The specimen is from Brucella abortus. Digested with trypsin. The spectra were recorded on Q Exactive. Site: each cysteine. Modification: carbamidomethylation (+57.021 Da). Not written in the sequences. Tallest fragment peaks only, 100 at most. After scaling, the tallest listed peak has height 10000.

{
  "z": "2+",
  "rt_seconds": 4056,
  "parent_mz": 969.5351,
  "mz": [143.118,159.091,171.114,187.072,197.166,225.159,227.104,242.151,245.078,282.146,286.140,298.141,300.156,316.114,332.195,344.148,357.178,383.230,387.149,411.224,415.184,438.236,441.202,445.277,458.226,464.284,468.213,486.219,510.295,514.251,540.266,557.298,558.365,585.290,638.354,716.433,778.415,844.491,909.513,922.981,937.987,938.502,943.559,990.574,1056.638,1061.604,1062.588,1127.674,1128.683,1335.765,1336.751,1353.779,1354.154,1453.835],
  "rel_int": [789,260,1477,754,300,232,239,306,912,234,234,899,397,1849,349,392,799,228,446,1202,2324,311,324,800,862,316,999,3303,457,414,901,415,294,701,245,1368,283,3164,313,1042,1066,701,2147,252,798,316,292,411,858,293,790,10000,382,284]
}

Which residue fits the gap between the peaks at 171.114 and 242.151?
Delta = 71.037; match: alanine (A) (residue mass 71.037).

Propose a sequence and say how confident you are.
  AVADEVPEAIVGAGTILNAK (99%)

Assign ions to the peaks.
143.118: a2 | 171.114: b2 | 187.072: AD internal | 227.104: PE internal | 242.151: b3 | 245.078: DE internal | 286.140: VAD internal | 298.141: PEA internal | 316.114: ADE internal | 332.195: y3 | 344.148: DEV internal | 357.178: b4 | 411.224: PEAI internal | 415.184: VADE internal | 441.202: DEVP internal | 445.277: y4 | 458.226: a5 | 468.213: b5-H2O | 486.219: b5 | 510.295: PEAIV internal | 557.298: a6 | 558.365: y5 | 585.290: b6 | 716.433: y7 | 844.491: y9 | 943.559: y10 | 1056.638: y11 | 1127.674: y12 | 1335.765: y14-H2O | 1336.751: y14-NH3 | 1353.779: y14